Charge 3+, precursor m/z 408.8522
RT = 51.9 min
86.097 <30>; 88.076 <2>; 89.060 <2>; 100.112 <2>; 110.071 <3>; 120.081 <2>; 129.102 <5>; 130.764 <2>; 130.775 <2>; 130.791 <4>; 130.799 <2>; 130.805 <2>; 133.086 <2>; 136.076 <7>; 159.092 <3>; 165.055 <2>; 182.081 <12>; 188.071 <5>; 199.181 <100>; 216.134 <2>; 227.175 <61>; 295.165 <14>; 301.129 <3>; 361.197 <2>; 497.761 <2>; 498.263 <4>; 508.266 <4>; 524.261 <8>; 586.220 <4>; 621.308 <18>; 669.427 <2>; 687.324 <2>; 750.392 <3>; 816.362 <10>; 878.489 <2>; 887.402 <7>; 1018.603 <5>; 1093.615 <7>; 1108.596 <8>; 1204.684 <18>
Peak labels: 361.197 y2+; 524.261 y3+; 621.308 y4+; 301.129 b2+; 586.220 b5-H2O+; 110.071 H immonium; 136.076 Y immonium; 159.092 W immonium
Candidate: YHDTSPYRW (prob. 0.90)
Mods: none; Mass error: -1.0 ppm; Intensity explained: 12%; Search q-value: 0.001; Observed mass: 1223.535 Da; Residues the ladder does not order: Y1-H2, D3-S5, R8-W9

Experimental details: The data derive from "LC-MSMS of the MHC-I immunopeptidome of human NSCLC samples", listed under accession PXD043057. Source organism: Homo sapiens. Experimental condition: material: lung tumor tissue; clinical group: non-small cell lung carcinoma; extract: MHC class I immunoprecipitation (W6/32), eluted peptides. These peptides were analyzed without prior protease digestion. The instrument was orbitrap.